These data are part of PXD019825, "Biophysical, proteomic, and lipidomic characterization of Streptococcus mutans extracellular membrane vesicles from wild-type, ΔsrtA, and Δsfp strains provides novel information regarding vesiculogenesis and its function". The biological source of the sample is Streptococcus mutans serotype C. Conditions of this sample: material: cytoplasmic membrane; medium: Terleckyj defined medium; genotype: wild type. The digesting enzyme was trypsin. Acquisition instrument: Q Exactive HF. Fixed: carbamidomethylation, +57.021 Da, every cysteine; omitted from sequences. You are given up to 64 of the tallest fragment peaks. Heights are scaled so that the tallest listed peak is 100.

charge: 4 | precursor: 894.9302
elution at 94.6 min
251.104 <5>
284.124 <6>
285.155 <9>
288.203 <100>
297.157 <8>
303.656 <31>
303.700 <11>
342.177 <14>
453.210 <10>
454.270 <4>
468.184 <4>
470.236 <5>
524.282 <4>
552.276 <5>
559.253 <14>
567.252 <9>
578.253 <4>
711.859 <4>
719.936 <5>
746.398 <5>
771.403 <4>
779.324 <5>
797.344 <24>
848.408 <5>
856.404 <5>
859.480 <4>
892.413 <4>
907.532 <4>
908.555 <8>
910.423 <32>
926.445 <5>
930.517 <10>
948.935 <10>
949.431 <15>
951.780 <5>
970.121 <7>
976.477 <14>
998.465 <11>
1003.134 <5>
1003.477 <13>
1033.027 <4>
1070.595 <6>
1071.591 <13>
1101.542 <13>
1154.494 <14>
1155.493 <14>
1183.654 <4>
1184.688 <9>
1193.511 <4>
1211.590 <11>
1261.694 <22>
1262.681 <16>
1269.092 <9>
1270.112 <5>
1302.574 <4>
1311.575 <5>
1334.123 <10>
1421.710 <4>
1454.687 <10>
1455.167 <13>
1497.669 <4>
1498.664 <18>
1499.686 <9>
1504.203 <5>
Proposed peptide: NIGNAVVGAN[Deamidated]EDGYHLTGVNPERDFEAAYVDIR, probability 60%; else NIGNAVVGANEDGYHLTGVNPERDFEAAYVDIR picked at isotope +1, probability 15%; else something else, probability 25%
Assigned peaks for the leading candidate: y2 = 288.203 | y17++ = 976.477 | int(GNAV) = 342.177 | y26++ = 1455.167 | y19++ = 1101.542 | y27+++ = 1003.477 | y21++ = 1211.590 | b5-NH3 = 453.210 | b3 = 285.155 | y22++ = 1269.092 | b6-NH3 = 552.276 | b5 = 470.236 | b18++ = 892.413 | y18++ = 1033.027